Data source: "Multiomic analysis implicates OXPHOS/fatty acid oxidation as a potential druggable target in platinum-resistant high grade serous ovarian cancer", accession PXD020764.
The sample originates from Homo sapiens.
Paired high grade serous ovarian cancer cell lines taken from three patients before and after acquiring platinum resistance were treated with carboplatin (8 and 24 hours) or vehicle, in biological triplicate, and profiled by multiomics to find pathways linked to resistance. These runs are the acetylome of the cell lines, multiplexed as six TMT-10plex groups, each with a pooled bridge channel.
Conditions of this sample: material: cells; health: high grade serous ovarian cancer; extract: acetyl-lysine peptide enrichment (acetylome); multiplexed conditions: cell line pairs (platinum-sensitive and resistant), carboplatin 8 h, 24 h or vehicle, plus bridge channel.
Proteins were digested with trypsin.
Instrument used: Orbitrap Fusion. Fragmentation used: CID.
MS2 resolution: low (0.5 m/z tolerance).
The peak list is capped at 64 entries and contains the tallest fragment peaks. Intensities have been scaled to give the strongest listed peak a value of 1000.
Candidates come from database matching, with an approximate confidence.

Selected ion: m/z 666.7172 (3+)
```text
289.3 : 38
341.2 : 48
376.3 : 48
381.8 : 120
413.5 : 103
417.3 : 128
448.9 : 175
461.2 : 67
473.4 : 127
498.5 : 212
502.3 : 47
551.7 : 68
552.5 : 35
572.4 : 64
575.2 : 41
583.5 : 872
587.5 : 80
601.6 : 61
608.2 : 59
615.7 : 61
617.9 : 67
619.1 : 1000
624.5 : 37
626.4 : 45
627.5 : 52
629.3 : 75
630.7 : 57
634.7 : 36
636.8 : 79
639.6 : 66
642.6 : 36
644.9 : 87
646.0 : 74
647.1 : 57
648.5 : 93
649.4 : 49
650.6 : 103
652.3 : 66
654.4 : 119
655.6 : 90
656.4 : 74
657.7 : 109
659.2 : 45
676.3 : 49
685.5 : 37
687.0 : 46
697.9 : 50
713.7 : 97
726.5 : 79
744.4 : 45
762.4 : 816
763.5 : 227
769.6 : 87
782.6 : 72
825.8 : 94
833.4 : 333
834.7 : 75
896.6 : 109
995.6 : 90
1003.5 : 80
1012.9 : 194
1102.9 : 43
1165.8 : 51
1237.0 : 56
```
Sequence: [TMT6plex]-VGLQVVAVK[Acetyl]APGFGDNR
P(correct): 99%
Mods: a TMT 6/10/11-plex tag on the N-terminus and acetylation on K9
Molecular formula: C87[13C]4H149N24[15N]O25
Error: +1.8 ppm
Backbone bonds with an ion: 10 of 16
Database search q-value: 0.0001
Protein match: 60 kDa heat shock protein, mitochondrial (HSPD1, P10809)
Position in protein: 293-309
Identified fragments: 289.3 -> y2 | 461.2 -> y4 | 608.2 -> y5 | 762.4 -> y7 | 381.8 -> y7++ | 833.4 -> y8 | 417.3 -> y8++ | 1003.5 -> y9 | 502.3 -> y9++ | 587.5 -> y11++ | 636.8 -> y12++ | 627.5 -> b4 | 726.5 -> b5 | 413.5 -> b6++ | 896.6 -> b7 | 448.9 -> b7++ | 995.6 -> b8 | 498.5 -> b8++ | 1165.8 -> b9 | 583.5 -> b9++ | 619.1 -> b10++ | 769.6 -> b13++ | 744.4 -> y7-H2O | 763.5 -> y7 isotope